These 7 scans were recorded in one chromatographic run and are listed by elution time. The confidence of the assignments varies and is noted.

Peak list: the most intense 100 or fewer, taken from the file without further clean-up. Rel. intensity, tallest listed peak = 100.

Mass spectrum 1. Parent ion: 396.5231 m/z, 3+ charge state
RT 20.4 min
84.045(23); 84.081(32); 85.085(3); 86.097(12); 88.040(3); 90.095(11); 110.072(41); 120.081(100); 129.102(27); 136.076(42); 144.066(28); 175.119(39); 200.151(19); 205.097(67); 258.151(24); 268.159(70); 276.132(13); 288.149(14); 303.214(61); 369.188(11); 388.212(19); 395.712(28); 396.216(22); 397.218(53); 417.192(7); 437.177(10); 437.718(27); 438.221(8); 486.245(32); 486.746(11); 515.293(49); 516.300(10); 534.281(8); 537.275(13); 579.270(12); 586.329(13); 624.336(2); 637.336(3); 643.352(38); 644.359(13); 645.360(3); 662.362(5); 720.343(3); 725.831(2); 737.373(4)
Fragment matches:
mz,ion
88.040,a1+
110.072,immonium H
120.081,immonium F
175.119,y1+
268.159,y4++
369.188,y6++
437.177,int. PHSD
437.718,y7++
438.221,y7++ 13C
486.245,y8++
486.746,y8++ 13C
720.343,y6-NH3+
737.373,y6+
Suggested sequence: DTPHSDFRGR
ID confidence: 90%
Close rivals: none in contention
From protein: RNA binding motif protein 6 (Rbm6, S4R1W5); Residues the ladder does not order: D1-T2, S5-D6, F7-G9

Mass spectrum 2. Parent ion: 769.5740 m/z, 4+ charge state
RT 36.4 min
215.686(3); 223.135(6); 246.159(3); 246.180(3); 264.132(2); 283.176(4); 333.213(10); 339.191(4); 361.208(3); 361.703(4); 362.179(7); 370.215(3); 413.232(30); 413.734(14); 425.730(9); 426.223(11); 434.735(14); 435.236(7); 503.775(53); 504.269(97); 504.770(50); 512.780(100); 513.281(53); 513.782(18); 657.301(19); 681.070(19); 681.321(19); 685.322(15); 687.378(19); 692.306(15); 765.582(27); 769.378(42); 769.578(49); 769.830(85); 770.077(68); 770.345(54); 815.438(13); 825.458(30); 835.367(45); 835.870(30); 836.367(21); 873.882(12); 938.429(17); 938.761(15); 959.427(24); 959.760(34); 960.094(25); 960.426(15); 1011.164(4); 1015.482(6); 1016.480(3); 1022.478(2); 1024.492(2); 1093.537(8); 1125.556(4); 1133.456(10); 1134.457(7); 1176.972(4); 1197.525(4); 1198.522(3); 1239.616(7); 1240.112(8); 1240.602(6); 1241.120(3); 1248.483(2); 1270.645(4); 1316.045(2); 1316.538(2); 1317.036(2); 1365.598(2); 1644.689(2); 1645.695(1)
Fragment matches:
mz,ion
223.135,y3++
362.179,y5++
692.306,b6+
769.578,precursor++++
769.830,precursor++++ 13C
770.077,precursor++++ 13C2
1133.456,b9+
1134.457,b9+ 13C
1176.972,b19++
1248.483,b10+
Suggested sequence: GSREDFYYDDRNHDGWSHDYDNRR
ID confidence: 60%
Close rivals: none in contention

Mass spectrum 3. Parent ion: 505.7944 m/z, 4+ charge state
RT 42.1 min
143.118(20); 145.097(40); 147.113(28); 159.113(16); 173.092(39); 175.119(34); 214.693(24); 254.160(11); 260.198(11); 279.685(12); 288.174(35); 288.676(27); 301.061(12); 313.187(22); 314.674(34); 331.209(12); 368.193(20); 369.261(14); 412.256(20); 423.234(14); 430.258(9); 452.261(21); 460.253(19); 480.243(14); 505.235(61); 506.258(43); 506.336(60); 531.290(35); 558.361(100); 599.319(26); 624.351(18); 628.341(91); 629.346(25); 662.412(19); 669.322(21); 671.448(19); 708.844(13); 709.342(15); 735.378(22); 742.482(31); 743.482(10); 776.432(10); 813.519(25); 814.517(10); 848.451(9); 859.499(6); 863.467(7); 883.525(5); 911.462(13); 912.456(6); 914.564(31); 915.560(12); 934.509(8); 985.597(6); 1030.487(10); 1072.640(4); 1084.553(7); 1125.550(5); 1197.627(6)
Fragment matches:
mz,ion
145.097,a2+
147.113,y1+
173.092,b2+
279.685,y5++
313.187,int. PSK
412.256,int. PSKV
423.234,b4-NH3+
558.361,y5+
671.448,y6+
742.482,y7+
743.482,y7+ 13C
813.519,y8+
814.517,y8+ 13C
914.564,y9+
915.560,y9+ 13C
985.597,y10+
1072.640,y11+
Suggested sequence: ATPR(me)PTPVNSATAALPSKVK
ID confidence: 90%
Close rivals: none in contention
From protein: Treacle protein (Tcof1, O08784); Residues the ladder does not order: A1-T2, P3-N9, P16-V19
Probably co-isolated: ASKPMKPAASDLPVPAEGVR [z=4] - y1+ 175.119, y3+ 331.209, y4+ 460.253, y5+ 531.290, y6+ 628.341, b12+ 1197.627

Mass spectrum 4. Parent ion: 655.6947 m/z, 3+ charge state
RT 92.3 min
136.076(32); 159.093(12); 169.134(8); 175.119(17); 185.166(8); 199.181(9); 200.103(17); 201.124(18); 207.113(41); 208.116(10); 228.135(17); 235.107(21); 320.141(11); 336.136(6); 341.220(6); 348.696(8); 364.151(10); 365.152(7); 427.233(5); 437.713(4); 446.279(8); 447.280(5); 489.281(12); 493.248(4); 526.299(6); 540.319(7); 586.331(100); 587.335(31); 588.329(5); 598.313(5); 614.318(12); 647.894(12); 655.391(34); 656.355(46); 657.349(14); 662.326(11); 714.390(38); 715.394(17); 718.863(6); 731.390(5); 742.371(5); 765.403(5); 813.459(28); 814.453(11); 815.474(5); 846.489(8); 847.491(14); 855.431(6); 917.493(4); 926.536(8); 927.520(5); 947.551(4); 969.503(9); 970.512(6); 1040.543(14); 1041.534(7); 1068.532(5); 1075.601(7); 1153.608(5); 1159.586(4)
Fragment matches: -
Suggested sequence: none found

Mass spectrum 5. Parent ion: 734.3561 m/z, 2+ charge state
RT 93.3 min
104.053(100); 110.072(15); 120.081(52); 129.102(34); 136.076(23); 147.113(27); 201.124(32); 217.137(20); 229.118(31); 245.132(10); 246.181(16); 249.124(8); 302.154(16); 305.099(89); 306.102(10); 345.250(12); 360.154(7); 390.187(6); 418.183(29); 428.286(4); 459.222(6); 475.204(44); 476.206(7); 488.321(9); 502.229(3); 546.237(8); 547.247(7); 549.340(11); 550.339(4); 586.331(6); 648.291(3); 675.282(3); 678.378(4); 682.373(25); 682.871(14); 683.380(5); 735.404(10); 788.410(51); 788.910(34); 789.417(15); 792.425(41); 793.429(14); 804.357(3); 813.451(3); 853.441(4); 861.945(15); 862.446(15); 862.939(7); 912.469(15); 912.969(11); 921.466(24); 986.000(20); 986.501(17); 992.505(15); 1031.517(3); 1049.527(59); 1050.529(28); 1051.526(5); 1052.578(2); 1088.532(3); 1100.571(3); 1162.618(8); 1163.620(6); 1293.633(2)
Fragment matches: -
Suggested sequence: unidentified

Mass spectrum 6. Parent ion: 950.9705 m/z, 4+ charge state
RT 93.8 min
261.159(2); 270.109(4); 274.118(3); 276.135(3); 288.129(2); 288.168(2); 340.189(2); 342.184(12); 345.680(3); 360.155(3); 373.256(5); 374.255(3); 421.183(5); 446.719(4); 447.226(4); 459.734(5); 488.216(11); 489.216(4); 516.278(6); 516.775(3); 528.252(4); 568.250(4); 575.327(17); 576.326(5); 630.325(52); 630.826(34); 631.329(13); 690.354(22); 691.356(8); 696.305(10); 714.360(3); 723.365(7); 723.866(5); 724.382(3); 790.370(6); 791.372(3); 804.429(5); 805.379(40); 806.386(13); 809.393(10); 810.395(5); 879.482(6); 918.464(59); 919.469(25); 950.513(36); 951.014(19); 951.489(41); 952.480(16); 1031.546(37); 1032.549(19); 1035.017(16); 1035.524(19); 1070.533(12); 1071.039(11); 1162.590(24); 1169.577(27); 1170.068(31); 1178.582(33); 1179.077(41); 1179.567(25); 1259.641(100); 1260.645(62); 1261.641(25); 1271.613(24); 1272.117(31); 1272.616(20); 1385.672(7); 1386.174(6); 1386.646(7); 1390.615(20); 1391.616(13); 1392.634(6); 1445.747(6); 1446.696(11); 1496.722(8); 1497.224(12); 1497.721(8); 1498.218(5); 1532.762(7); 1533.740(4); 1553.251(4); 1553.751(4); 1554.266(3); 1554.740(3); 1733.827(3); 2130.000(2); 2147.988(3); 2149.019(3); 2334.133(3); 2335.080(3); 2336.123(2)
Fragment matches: -
Suggested sequence: no reliable match

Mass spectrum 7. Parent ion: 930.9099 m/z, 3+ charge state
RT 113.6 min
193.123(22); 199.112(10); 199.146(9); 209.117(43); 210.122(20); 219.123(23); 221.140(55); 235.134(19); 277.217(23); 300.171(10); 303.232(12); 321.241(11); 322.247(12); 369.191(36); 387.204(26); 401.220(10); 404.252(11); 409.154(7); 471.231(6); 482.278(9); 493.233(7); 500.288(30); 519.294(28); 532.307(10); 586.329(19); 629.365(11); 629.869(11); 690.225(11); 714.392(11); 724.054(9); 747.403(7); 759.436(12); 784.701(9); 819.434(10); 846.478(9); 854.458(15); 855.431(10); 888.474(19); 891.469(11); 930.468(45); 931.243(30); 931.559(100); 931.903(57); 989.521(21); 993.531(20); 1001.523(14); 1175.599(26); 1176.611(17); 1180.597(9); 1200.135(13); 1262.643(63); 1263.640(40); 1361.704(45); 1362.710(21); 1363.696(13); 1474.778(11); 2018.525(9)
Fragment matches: -
Suggested sequence: no confident match

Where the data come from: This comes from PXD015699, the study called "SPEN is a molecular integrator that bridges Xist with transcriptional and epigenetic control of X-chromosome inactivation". Species sampled: Mus musculus. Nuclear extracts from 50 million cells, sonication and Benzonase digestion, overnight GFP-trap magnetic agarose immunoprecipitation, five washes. The sample: material: nuclear extract; extract: GFP-trap immunoprecipitate. The peptides result from digestion with trypsin. Peptides were fragmented with HCD and the spectra were recorded on Q Exactive HF-X.